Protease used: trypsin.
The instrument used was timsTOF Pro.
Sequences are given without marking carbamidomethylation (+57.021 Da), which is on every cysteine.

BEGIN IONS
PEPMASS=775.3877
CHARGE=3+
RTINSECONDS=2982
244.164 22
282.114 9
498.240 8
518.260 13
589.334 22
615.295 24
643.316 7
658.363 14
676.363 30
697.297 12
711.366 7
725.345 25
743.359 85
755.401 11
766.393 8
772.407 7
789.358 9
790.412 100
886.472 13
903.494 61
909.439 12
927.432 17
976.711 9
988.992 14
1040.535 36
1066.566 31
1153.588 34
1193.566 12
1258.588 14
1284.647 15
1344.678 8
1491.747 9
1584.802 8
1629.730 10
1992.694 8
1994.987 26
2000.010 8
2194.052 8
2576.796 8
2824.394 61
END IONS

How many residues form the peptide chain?
Its length is 21 residues.

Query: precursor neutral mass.
By the relation M = (m/z − 1.00728) × 3, M is 2323.141 Da.

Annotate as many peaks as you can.
y2 at 244.16; y5 at 589.33; y6 at 676.36; y7 at 790.41; y8 at 903.49; y9 at 1066.57; y10 at 1153.59; y11 at 1284.65; y18 at 1994.99; b6 at 615.30; b7 at 743.36; b9 at 927.43; b10 at 1040.54; b12 at 1258.59; y6-18 at 658.36; y7-18 at 772.41; y8-17 at 886.47; y18-18^2 at 988.99; y20-17 at 2194.05; b7-18 at 725.35; b9-18 at 909.44

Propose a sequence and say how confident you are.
{"ITDPSTQPSIMSYLNSPTFPK": 0.99}

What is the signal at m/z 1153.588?
The peak at m/z 1153.588 is the ion y10, which here means the last 10 residues (SYLNSPTFPK), charge 1+.

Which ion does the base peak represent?
The peak at m/z 790.412 is the ion y7, which here means the last 7 residues (NSPTFPK), charge 1+.

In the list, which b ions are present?
b6, b7, b9, b10 and b12.

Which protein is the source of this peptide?
Uncharacterized protein (SAMN05444388_10328, A0A1M5KDT6), residues 74 to 94.